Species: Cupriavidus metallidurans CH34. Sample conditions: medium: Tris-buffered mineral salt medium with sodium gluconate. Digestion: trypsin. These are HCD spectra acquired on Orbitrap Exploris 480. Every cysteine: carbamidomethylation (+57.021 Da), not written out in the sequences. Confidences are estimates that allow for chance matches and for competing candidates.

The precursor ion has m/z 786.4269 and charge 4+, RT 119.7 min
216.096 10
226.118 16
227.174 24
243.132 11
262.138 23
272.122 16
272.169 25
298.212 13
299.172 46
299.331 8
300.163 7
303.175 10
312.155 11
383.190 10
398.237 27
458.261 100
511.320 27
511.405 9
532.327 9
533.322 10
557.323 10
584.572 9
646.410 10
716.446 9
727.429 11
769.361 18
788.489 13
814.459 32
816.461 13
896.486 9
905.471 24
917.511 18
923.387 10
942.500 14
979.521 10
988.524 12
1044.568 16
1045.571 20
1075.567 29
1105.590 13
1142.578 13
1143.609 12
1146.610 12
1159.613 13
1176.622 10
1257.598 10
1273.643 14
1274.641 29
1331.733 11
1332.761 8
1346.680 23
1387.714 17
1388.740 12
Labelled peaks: 216.10 [int. GTG], 262.14 [y2], 299.17 [b3], 312.16 [int. PVD], 398.24 [b4], 458.26 [y4], 511.32 [b5], 557.32 [y5], 727.43 [y7], 814.46 [y8], 1105.59 [y10], 1159.61 [y11-NH3], 1176.62 [y11]
Match: ANIVIIGTGGTIAGAGAAATNTAAYQSAVVPVDK
Confidence in the match: 0.90
Theoretical neutral mass: 3141.6670 Da
Intensity explained: 37%
Backbone bonds with an ion: 10 of 33
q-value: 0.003
Protein: Periplasmic L-asparaginase II (ansB, Q1LN10)
Taxon: Cupriavidus metallidurans
Measured neutral mass: 3141.678 Da